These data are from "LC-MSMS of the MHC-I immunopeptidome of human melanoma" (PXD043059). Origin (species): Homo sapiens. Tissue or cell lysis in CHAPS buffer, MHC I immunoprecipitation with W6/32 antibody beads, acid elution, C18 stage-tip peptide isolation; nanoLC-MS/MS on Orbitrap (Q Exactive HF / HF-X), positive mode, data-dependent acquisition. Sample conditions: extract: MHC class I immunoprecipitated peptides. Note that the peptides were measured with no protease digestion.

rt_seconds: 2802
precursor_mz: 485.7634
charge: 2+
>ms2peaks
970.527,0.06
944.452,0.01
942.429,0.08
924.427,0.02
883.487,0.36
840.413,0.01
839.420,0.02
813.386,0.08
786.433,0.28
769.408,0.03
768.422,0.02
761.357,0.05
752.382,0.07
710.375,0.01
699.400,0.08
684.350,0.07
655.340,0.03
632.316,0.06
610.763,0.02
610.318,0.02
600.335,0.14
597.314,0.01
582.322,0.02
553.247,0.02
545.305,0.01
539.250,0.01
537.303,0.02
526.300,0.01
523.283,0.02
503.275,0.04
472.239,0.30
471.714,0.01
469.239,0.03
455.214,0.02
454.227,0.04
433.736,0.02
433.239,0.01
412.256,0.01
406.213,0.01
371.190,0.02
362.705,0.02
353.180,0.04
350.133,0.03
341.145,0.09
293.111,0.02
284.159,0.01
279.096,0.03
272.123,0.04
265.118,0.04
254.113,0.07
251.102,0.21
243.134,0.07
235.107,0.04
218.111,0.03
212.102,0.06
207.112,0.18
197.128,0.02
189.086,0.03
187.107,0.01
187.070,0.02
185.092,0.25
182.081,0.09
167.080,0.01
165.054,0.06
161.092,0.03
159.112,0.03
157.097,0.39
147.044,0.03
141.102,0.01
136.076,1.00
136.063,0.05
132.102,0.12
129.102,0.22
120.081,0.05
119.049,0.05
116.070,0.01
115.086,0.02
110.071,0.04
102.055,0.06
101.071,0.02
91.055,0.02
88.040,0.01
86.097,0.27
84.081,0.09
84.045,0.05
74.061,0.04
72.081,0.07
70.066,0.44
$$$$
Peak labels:
* 132.102 = y1
* 472.239 = y4
* 600.335 = y5
* 699.400 = y6
* 786.433 = y7
* 883.487 = y8
* 185.092 = b2
* 272.123 = b3
* 371.190 = b4
* 710.375 = b7
* 839.420 = b8
* 243.134 = y2-H2O
* 454.227 = y4-H2O
* 455.214 = y4-NH3
* 582.322 = y5-H2O
* 768.422 = y7-H2O
* 769.408 = y7-NH3
* 433.239 = y8-H2O²⁺
* 433.736 = y8-NH3²⁺
* 167.080 = b2-H2O
* 254.113 = b3-H2O
* 353.180 = b4-H2O
* 157.097 = a2
* 159.112 = internal-SV-CO
* 187.107 = internal-SV
* 212.102 = internal-PN
* 284.159 = internal-PSV
* 341.145 = internal-PNE
* 412.256 = internal-PSVK
* 469.239 = internal-KPNE
* 70.066 = immonium P
* 72.081 = immonium V
* 84.045 = immonium E-H2O
* 84.081 = immonium K-NH3
* 86.097 = immonium L/I
* 102.055 = immonium E
Best hit: SPSVKPNEL
Reliability: high, 99%
Modified residues: none
Elemental formula: C42H71N11O15
Calculated mass: 969.5131 Da
Bonds covered: 7 of 8
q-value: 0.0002
Protein's organism: Homo sapiens
Order not shown by the fragments: P6-N7